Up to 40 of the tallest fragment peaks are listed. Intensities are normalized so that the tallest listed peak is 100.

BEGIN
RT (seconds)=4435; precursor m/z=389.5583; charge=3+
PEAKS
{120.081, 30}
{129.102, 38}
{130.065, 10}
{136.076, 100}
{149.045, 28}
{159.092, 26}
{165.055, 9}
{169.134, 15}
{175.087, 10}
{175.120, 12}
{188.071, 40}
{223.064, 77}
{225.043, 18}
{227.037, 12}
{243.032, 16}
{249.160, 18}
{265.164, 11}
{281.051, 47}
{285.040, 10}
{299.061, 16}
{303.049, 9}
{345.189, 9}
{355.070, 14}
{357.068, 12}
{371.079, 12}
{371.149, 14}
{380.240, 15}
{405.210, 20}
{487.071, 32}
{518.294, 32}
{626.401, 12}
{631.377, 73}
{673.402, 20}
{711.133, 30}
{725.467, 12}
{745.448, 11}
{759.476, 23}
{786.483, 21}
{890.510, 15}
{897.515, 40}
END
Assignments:
175.12	y1 +R
405.21	y3 +TE
518.29	y4 +L
631.38	y5 +I
759.48	y6 +K
380.24	y6^2
890.51	y7 +M
249.16	a2
136.08	imm Y
Likeliest peptide: YLMKILTER
Match confidence: 0.99
PTMs: none
Formula: C53H91N13O14S
Monoisotopic mass: 1165.6529 Da
Error: +0.1 ppm
Intensity explained: 32%
Bond coverage: 6 of 8
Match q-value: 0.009
Observed mass: 1165.653 Da
Order not fixed by the main ion series: Y1-L2, T7-E8

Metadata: Biological source: Homo sapiens. Experimental condition: material: primary tumor tissue (colon); clinical group: colorectal adenocarcinoma; extract: HLA class I peptides (W6/32 immunoprecipitation). Protease digestion: not performed. Instrument used: Orbitrap Ascend.